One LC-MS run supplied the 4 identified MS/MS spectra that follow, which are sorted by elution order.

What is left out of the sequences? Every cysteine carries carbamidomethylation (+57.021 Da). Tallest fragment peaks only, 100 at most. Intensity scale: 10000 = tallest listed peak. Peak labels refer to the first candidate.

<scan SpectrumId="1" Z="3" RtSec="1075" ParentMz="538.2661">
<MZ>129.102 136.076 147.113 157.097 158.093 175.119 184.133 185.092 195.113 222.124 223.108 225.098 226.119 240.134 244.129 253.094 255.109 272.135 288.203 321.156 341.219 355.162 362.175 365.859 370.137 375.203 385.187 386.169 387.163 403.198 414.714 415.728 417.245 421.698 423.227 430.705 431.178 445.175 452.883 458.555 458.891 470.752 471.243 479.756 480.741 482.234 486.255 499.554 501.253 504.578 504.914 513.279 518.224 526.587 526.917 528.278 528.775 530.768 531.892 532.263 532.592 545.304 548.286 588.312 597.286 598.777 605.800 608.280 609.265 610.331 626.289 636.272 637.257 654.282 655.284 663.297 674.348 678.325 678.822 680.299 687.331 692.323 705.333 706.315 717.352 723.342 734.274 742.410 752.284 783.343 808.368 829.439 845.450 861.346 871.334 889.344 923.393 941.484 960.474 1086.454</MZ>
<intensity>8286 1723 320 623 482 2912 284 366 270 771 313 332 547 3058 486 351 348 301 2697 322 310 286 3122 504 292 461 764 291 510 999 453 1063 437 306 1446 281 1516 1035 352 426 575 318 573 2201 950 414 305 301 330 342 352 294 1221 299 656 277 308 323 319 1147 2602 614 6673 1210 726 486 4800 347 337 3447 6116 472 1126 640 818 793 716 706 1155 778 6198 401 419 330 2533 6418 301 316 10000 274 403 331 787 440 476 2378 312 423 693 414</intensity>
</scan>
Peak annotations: 175.12 = y1 +R | 288.20 = y2 +L | 417.25 = y3 +E | 545.30 = y4 +Q | 674.35 = y5 +E | 415.73 = y6 2+ +R | 479.76 = y7 2+ +Q | 548.29 = y8 2+ +H | 605.80 = y9 2+ +D | 687.33 = y10 2+ +Y | 458.56 = y10 3+ | 501.25 = y11 3+ +K | 240.13 = b2 +[-17.0265]-QK | 403.20 = b3 +Y | 518.22 = b4 +D | 655.28 = b5 +H | 783.34 = b6 +Q | 598.78 = b9 2+ +REQ | 663.30 = b10 2+ +E | 158.09 = y1-NH3 | 528.28 = y4-NH3 | 941.48 = y7-NH3 | 470.75 = y7-H2O 2+ | 471.24 = y7-NH3 2+ | 597.29 = y9-NH3 2+ | 678.33 = y10-H2O 2+ | 678.82 = y10-NH3 2+ | 222.12 = b2-H2O | 223.11 = b2-NH3 | 385.19 = b3-H2O | 386.17 = b3-NH3 | 375.20 = a3 | 532.26 = precursor-H2O 3+ | 532.59 = precursor-NH3 3+ | 225.10 = int(DH-CO) | 253.09 = int(DH) | 136.08 = imm. Y | 458.89 = y10 3+ M+1
Peptide: [-17.0265]-QKYDHQREQELR
Est. probability: 0.99
Also possible: nothing close

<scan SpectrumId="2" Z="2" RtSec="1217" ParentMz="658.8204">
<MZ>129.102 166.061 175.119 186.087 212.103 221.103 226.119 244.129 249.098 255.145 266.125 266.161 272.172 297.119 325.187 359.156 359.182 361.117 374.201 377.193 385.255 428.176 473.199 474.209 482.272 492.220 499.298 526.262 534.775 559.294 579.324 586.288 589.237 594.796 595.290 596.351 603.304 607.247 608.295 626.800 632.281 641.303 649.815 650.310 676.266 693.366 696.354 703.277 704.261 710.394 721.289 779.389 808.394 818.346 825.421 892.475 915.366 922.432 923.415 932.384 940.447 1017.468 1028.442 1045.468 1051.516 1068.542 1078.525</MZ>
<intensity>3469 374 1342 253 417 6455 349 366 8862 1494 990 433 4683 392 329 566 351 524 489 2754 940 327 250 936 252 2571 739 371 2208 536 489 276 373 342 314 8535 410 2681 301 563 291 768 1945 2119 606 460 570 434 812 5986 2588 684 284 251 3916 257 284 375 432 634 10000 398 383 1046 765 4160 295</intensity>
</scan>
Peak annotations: 175.12 = y1 +R | 272.17 = y2 +P | 385.26 = y3 +L | 499.30 = y4 +N | 596.35 = y5 +P | 710.39 = y6 +N | 825.42 = y7 +D | 940.45 = y8 +D | 1068.54 = y9 +K | 534.78 = y9 2+ | 603.30 = y10 2+ +H | 249.10 = b2 +[-17.0265]-QH | 377.19 = b3 +K | 492.22 = b4 +D | 607.25 = b5 +D | 721.29 = b6 +N | 818.35 = b7 +P | 932.38 = b8 +N | 1045.47 = b9 +L | 255.15 = y2-NH3 | 482.27 = y4-NH3 | 579.32 = y5-NH3 | 693.37 = y6-NH3 | 808.39 = y7-NH3 | 922.43 = y8-H2O | 923.42 = y8-NH3 | 1051.52 = y9-NH3 | 526.26 = y9-NH3 2+ | 594.80 = y10-NH3 2+ | 359.18 = b3-H2O | 474.21 = b4-H2O | 589.24 = b5-H2O | 703.28 = b6-H2O | 704.26 = b6-NH3 | 915.37 = b8-NH3 | 1028.44 = b9-NH3 | 221.10 = a2 | 1017.47 = a9 | 649.82 = precursor-H2O 2+ | 650.31 = precursor-NH3 2+ | 212.10 = int(NP) | 244.13 = int(KD) | 266.16 = int(HK) | 325.19 = int(PNL) | 359.16 = int(KDD) | 473.20 = int(KDDN)
Peptide: [-17.0265]-QHKDDNPNLPR
Est. probability: 0.99
Also possible: nothing close

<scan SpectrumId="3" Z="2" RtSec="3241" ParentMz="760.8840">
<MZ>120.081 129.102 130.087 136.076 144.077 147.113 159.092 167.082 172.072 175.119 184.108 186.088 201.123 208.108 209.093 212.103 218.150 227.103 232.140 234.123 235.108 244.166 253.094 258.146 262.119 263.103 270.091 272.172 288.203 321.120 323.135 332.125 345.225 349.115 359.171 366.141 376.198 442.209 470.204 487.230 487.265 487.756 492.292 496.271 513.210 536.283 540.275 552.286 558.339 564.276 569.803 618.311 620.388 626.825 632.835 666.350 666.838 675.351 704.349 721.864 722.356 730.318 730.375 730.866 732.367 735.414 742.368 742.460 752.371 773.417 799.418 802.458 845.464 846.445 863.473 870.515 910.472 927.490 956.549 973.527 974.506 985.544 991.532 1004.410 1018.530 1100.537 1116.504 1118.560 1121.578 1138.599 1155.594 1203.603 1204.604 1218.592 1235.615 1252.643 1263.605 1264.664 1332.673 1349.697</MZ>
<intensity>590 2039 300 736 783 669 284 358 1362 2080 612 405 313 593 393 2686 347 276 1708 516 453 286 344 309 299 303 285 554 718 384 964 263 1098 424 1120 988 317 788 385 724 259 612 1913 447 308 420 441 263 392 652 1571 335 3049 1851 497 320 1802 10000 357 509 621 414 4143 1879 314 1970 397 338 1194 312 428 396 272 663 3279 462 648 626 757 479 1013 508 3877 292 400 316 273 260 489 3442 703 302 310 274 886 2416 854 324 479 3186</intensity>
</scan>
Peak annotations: 175.12 = y1 +R | 232.14 = y2 +G | 345.23 = y3 +L | 492.29 = y4 +F | 620.39 = y5 +K | 735.41 = y6 +D | 863.47 = y7 +Q | 991.53 = y8 +Q | 496.27 = y8 2+ | 1138.60 = y9 +F | 569.80 = y9 2+ | 1252.64 = y10 +N | 626.83 = y10 2+ | 1349.70 = y11 +P | 675.35 = y11 2+ | 172.07 = b1 +[+43.0058]-Q | 845.46 = y7-H2O | 846.45 = y7-NH3 | 973.53 = y8-H2O | 974.51 = y8-NH3 | 487.27 = y8-H2O 2+ | 487.76 = y8-NH3 2+ | 1121.58 = y9-NH3 | 1235.62 = y10-NH3 | 618.31 = y10-NH3 2+ | 1332.67 = y11-NH3 | 666.35 = y11-H2O 2+ | 666.84 = y11-NH3 2+ | 366.14 = b3-NH3 | 513.21 = b4-NH3 | 144.08 = a1 | 752.37 = precursor-NH3 2+ | 184.11 = int(PN-CO) | 212.10 = int(PN) | 234.12 = int(NF-CO) | 262.12 = int(NF) | 359.17 = int(PNF) | 487.23 = int(PNFQ) | 730.32 = int(PNFQQD) | 120.08 = imm. F
Peptide: [+43.0058]-QPNFQQDKFLGR
Est. probability: 0.99
Also possible: nothing close

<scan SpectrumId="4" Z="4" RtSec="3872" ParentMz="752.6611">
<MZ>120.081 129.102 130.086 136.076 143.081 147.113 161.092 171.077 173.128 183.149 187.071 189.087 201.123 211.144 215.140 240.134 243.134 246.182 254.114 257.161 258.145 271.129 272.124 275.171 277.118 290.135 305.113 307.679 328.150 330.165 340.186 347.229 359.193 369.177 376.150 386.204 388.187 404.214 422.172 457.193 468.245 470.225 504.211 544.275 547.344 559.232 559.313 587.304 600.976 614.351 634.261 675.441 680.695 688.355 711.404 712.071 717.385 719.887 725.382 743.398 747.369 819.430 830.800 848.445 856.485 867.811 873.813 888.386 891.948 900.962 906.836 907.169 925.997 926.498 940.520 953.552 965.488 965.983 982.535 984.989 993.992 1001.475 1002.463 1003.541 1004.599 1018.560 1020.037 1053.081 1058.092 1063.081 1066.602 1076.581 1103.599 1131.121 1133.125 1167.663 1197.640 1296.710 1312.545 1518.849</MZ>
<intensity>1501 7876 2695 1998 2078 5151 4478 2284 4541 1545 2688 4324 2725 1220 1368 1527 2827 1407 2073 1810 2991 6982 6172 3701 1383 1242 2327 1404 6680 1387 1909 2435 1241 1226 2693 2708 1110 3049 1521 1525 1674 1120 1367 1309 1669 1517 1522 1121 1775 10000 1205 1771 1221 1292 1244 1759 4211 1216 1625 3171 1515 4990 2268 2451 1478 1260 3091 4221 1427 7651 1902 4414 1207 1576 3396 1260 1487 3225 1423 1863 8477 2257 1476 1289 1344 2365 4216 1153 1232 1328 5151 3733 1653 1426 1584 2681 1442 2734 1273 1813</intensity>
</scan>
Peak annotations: 147.11 = y1 +K | 275.17 = y2 +Q | 404.21 = y3 +E | 614.35 = y5 +PI | 307.68 = y5 2+ | 743.40 = y6 +E | 856.49 = y7 +L | 953.55 = y16 2+ | 1066.60 = y18 2+ +PE | 711.40 = y18 3+ | 1131.12 = y19 2+ +E | 830.80 = y21 3+ +TK | 873.81 = y22 3+ +E | 906.84 = y23 3+ +V | 940.52 = y24 3+ +T | 189.09 = b2 +ST | 290.14 = b3 +T | 1020.04 = b18 2+ | 1076.58 = b19 2+ +L | 1133.13 = b20 2+ +L | 1197.64 = b21 2+ +E | 129.10 = y1-H2O | 130.09 = y1-NH3 | 257.16 = y2-H2O | 258.15 = y2-NH3 | 386.20 = y3-H2O | 725.38 = y6-H2O | 1518.85 = y13-NH3 | 1058.09 = y18-NH3 2+ | 171.08 = b2-H2O | 272.12 = b3-H2O | 161.09 = a2 | 330.17 = int(TVE) | 340.19 = int(LEP) | 359.19 = int(ETK) | 468.25 = int(PIEQ) | 907.17 = y23 3+ M+1
Peptide: STTVETKEPEKEIRPALELLEPIEQK
Est. probability: 0.99
Also possible: nothing close

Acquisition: The sample was prepared from Homo sapiens. The sample: clinical group: histologically normal; time: fetal; material: gut; extract: basic reversed-phase peptide fractionation; method: basic reversed-phase fractionation, LTQ Orbitrap Elite; fraction: 07. Spectra were acquired by HCD fragmentation.